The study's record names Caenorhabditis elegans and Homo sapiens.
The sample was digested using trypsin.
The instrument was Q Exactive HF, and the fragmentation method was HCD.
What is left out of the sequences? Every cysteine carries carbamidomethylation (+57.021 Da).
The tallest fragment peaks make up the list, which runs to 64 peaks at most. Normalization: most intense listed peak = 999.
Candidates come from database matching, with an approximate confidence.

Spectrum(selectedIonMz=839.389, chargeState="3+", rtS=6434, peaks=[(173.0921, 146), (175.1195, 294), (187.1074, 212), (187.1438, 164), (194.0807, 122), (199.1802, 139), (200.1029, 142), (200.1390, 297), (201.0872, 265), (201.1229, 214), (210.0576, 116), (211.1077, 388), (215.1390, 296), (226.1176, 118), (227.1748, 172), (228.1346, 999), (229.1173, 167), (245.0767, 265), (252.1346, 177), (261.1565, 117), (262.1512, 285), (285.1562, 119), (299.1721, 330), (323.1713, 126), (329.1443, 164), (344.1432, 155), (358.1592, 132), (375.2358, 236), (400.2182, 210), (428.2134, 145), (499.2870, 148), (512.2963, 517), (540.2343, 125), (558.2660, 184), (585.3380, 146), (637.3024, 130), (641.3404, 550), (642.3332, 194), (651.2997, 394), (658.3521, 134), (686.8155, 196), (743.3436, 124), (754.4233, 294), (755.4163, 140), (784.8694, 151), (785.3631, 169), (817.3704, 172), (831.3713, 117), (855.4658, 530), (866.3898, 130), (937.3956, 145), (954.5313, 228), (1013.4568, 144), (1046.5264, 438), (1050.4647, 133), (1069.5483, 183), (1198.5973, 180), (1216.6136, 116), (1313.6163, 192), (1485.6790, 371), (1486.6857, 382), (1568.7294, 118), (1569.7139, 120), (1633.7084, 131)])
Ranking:
1. VQAELDEVM[+15.9949]GDDEDVTIEHLSR (confidence 99%)
PTMs: oxidation on M9
Chemical formula: C103H166N28O43S
Cleavages seen: 16 of 21
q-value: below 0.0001
Observed mass: 2515.145 Da
Identified fragments:
173.0921  internal AE-CO
175.1195  y1
187.1438  internal TI-CO
200.1029  internal QA
200.1390  a2
201.0872  internal AE
201.1229  internal VT
211.1077  b2-NH3
215.1390  internal TI
228.1346  b2
229.1173  internal LD
245.0767  internal DE
262.1512  y2
299.1721  b3
329.1443  internal QAE
344.1432  internal DEV
358.1592  internal ELD
375.2358  y3
400.2182  a4
428.2134  b4
512.2963  y4
641.3404  y5
743.3436  y13++
754.4233  y6
785.3631  b7
855.4658  y7
866.3898  y15++
954.5313  y8
1013.4568  b9-H2O
1069.5483  y9
1198.5973  y10
1313.6163  y11
1485.6790  y13
1486.6857  y13 isotope